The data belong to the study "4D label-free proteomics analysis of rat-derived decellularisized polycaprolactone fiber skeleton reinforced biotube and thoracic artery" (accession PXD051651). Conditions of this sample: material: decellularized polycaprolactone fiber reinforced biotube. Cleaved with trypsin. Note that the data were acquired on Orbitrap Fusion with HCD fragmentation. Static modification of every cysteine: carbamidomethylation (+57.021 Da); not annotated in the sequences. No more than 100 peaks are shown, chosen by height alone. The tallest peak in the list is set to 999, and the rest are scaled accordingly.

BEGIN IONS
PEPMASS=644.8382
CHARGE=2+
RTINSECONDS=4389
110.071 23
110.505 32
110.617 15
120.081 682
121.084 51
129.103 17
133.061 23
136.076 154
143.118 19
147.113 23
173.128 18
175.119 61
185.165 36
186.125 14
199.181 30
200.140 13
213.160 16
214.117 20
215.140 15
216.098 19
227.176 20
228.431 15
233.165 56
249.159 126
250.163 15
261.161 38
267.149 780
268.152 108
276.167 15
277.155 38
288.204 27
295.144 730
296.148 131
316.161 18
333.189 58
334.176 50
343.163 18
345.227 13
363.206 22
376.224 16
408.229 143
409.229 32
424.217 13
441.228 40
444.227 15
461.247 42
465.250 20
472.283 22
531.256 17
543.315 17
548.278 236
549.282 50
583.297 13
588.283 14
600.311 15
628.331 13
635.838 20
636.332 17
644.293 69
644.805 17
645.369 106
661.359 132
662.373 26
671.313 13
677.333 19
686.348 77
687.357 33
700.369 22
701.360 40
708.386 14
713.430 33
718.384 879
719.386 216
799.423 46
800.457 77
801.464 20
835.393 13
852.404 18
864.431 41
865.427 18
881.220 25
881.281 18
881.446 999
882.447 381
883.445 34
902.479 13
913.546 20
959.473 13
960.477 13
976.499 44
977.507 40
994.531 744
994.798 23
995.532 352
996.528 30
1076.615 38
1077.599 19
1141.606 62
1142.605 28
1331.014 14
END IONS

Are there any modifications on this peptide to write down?
No modification to report.

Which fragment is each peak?
y1 = 175.119; y2 = 276.167; y3 = 333.189; y4 = 461.247; y5 = 548.278; y6 = 661.359; y7 = 718.384; y8 = 881.446; y8++ = 441.228; y9 = 994.531; y10 = 1141.606; b2 = 295.144; b3 = 408.229; y3-NH3 = 316.161; y5-NH3 = 531.256; y7-H2O = 700.369; y7-NH3 = 701.360; y8-NH3 = 864.431; a2 = 267.149; precursor-H2O++ = 635.838; int SQ = 216.098; int FL-CO = 233.165; int LY-CO = 249.159; int FL = 261.161; int LY = 277.155; int LYG = 334.176; imm F = 120.081; imm Y = 136.076; imm F M+1 = 121.084; int LY-CO M+1 = 250.163; a2 M+1 = 268.152; b2 M+1 = 296.148; b3 M+1 = 409.229; y5 M+1 = 549.282; y7 M+1 = 719.386; y8-NH3 M+1 = 865.427; y8 M+1 = 882.447; y8 M+2 = 883.445; y9 M+1 = 995.532; y9 M+2 = 996.528; y10 M+1 = 1142.605

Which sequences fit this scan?
FFLYGLSQGTR [near certain, 99%]

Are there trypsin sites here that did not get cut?
There are none.

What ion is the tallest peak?
The ion at m/z 881.446 is y8, corresponding to the last 8 residues (YGLSQGTR), charge 1+.

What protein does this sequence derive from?
Tenascin XB (Tnxb, A0A8I6AJ44), residues 3787 to 3797; the same sequence is also encoded elsewhere (other genes: 2).

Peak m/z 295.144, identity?
m/z 295.144 is assigned as b2, that is, the first 2 residues (FF), charge 1+.